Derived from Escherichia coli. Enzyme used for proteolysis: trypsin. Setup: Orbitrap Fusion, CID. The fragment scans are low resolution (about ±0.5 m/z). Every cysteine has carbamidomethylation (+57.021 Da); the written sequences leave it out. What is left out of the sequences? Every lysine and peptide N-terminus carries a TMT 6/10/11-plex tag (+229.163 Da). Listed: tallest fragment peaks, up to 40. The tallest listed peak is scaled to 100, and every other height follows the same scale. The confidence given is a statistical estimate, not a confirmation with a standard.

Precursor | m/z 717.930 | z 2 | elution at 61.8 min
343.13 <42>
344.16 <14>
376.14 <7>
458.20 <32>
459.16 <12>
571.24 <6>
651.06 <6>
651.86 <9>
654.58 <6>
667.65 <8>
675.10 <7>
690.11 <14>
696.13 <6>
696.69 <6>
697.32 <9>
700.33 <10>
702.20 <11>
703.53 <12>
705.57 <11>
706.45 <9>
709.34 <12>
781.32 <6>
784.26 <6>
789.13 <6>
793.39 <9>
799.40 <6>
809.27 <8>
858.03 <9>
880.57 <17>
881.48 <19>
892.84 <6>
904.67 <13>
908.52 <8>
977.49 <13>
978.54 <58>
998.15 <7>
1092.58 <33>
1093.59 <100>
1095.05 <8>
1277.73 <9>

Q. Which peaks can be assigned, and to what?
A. 343.13 (y3+); 977.49 (y9+); 1092.58 (y10+); 781.32 (b5+); 458.20 (y4+ or b2+); 880.57 (b6+ or y8+)

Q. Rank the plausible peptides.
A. IDPILVPDPAR
P(correct): 0.95
Other candidates: -

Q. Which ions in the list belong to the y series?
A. y3, y9 and y10.

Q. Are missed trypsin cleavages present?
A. There are none.

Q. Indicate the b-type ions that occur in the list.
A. b5.

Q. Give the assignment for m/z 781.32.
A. That peak, m/z 781.32, is b5+: the first 5 residues (IDPIL), charge 1+.